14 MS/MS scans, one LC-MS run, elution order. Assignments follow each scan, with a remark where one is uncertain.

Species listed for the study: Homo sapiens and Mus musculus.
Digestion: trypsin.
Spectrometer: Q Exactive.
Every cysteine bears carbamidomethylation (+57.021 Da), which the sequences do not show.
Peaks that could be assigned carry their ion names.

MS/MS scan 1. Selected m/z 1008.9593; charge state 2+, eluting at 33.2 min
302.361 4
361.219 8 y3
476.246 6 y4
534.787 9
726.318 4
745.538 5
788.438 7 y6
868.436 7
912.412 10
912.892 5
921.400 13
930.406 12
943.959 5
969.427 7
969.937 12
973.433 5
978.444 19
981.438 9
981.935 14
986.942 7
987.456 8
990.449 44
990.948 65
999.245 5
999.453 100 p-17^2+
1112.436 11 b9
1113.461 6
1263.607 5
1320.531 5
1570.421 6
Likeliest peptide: ENYSHHTQDDRRDVSR at M+2
Confidence: fair, 80%
Runners-up: other (speculative, 20%)

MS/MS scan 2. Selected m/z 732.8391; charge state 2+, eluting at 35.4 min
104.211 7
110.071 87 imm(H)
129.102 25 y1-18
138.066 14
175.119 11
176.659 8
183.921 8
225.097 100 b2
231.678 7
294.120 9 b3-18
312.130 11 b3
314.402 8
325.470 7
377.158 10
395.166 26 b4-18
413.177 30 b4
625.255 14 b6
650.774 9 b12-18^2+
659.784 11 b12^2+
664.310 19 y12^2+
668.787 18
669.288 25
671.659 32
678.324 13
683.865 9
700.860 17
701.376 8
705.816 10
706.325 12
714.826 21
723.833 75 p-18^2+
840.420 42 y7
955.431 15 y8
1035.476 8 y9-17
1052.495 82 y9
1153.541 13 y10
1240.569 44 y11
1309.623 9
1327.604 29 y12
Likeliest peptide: HSSTPN[+0.9840]SSEFSRK
Confidence: firm, 99%

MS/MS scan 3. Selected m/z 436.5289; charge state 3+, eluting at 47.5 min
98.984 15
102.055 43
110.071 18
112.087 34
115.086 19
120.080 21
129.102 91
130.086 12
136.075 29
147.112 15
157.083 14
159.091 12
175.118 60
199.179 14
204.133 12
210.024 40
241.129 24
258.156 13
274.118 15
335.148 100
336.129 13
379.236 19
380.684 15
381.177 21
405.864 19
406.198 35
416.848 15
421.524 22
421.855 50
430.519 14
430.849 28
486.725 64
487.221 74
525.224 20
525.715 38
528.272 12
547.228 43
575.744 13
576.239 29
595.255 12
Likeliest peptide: not identified

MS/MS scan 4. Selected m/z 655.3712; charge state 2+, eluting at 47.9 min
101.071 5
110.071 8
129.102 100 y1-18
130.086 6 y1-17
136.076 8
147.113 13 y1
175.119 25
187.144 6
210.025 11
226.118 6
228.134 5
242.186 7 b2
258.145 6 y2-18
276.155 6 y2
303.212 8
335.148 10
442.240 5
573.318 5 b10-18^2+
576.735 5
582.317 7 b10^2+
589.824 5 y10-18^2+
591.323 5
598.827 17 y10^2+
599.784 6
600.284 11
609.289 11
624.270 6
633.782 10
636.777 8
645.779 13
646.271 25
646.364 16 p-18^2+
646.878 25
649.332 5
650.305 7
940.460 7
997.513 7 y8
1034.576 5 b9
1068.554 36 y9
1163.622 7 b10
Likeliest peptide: IKATVEELKEK and a sodium ion in place of a proton (+21.982 Da), position not fixed by the fragments
Confidence: good, 90%

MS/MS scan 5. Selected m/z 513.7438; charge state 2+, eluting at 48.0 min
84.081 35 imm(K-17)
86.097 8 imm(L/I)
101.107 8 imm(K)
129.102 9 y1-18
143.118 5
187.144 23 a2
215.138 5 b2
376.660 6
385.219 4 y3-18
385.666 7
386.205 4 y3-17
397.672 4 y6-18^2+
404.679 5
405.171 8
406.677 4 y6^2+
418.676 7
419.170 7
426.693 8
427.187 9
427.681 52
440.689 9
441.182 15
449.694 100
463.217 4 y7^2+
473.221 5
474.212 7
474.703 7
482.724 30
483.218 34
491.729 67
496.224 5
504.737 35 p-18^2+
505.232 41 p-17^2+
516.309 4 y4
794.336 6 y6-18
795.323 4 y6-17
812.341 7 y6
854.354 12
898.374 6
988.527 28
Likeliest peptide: TIEELQQK + a calcium ion in place of two protons (+37.947 Da) (site open)
Confidence: tentative, 40%
Runners-up: other (tentative, 60%)

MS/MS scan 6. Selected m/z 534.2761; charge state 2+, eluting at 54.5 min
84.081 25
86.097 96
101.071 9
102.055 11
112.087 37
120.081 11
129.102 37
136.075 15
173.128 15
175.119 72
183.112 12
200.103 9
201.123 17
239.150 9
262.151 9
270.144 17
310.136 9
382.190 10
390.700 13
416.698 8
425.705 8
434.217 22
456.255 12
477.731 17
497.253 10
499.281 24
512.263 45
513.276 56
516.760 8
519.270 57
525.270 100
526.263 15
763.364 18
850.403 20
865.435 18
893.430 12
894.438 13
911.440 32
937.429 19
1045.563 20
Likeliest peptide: no peptide assigned

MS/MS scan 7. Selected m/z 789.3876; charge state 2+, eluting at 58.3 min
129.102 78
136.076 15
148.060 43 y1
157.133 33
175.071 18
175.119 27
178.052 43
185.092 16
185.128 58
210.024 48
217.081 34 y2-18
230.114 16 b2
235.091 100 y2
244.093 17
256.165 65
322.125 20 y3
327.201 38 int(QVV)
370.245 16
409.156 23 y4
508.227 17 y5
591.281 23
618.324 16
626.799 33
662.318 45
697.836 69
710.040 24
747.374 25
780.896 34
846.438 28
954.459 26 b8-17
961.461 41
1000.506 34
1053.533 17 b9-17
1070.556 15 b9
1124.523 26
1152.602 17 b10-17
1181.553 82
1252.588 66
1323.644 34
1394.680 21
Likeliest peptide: QTEELNKQVVSSSE
Confidence: good, 90%

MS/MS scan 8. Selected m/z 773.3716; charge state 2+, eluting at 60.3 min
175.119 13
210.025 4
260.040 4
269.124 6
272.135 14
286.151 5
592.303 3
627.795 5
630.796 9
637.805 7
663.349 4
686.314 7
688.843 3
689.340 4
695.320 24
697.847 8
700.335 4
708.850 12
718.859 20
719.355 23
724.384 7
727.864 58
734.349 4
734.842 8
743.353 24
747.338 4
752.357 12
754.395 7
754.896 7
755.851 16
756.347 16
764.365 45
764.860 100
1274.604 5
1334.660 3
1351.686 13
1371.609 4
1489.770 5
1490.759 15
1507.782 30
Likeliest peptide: not identified

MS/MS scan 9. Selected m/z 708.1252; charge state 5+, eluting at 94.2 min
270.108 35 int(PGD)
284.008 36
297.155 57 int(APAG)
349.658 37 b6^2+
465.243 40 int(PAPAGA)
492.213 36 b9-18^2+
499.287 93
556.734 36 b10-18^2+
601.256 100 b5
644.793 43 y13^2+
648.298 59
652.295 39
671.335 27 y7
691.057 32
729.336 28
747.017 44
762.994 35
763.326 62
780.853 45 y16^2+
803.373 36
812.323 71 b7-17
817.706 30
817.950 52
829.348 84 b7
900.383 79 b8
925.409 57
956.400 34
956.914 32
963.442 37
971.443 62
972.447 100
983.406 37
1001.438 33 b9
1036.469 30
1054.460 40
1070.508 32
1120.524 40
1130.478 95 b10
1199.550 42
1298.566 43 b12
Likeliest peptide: DRAEEPMATEPAPAGAPGDLGSQPPAAKDPSPSVQG, carrying a calcium ion in place of two protons (+37.947 Da) at an undetermined site
Confidence: tentative, 40%
Runners-up: other (tentative, 60%)

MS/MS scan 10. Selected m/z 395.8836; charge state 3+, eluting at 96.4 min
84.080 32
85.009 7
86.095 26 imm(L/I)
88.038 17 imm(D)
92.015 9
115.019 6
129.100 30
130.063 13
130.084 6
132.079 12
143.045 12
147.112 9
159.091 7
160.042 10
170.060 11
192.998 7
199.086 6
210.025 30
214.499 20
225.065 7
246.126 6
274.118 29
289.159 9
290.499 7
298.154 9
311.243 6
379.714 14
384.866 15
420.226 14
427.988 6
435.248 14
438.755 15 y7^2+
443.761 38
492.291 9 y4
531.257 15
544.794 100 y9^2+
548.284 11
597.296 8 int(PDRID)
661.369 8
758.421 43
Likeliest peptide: PPDRIDIFGR
Confidence: tentative, 55%
Runners-up: other (tentative, 45%)

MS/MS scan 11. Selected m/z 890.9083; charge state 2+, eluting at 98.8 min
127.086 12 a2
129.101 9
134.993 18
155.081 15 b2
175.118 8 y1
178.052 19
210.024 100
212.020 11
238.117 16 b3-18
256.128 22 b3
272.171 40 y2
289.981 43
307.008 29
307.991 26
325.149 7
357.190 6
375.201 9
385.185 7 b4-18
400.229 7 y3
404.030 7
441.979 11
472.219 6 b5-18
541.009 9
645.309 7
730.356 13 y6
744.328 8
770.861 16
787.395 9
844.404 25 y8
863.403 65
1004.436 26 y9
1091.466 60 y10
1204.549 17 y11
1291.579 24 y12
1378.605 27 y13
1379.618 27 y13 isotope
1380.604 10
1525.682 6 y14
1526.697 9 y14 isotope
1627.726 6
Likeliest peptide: GPTFSSLSCGGGCLQPR
Confidence: firm, 99%

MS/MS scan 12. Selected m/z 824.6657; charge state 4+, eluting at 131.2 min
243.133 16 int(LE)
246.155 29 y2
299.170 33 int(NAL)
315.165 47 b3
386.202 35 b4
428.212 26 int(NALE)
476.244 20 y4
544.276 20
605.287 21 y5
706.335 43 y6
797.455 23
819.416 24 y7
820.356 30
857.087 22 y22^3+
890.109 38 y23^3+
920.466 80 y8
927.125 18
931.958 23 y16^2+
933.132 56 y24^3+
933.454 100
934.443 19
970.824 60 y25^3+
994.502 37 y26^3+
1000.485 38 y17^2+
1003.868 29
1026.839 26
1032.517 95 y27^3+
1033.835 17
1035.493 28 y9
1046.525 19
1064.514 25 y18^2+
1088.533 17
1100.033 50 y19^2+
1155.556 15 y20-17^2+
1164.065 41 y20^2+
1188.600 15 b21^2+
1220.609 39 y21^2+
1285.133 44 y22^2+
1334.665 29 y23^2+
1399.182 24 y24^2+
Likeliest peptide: TVNALEVELQAQHNLRDSLEN[+0.9840]TLTETEAR
Confidence: good, 95%

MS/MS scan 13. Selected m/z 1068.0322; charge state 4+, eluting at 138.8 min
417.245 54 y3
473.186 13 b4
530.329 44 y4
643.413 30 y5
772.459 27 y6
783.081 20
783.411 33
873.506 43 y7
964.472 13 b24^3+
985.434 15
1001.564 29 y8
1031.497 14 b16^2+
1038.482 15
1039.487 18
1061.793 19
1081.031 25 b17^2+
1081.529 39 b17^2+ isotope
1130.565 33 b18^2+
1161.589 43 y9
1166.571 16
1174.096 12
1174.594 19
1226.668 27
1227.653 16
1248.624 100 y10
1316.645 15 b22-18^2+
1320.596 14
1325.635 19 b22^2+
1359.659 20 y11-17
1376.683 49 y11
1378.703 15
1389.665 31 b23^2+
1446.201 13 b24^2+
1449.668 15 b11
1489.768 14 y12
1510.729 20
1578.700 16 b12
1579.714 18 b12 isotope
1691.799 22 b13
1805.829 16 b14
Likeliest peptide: DVEEWYIRQTEELNKQVVSSSEQLQSCQTEIIELR at M+2
Confidence: firm, 99%

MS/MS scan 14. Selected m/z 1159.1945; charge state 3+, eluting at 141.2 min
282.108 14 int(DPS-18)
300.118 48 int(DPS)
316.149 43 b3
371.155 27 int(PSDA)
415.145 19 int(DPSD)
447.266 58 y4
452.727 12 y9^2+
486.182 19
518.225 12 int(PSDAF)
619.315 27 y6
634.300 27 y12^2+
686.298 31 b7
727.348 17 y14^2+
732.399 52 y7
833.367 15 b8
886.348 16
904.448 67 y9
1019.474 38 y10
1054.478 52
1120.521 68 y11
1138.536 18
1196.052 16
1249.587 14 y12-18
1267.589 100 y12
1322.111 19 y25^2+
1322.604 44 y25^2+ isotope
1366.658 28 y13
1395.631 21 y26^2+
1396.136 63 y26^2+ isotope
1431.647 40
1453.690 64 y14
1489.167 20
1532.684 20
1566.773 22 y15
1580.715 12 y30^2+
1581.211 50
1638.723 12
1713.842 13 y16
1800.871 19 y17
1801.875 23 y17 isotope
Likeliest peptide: SLDPSDAFN[-17.0265]GVDCNSLSFLSVFTDGDLGDSGKR
Confidence: speculative, 20%
Runners-up: SLDPSDAFNGVDCN[-17.0265]SLSFLSVFTDGDLGDSGKR (speculative, 20%); other (tentative, 60%)
The peaks do not settle the modification site.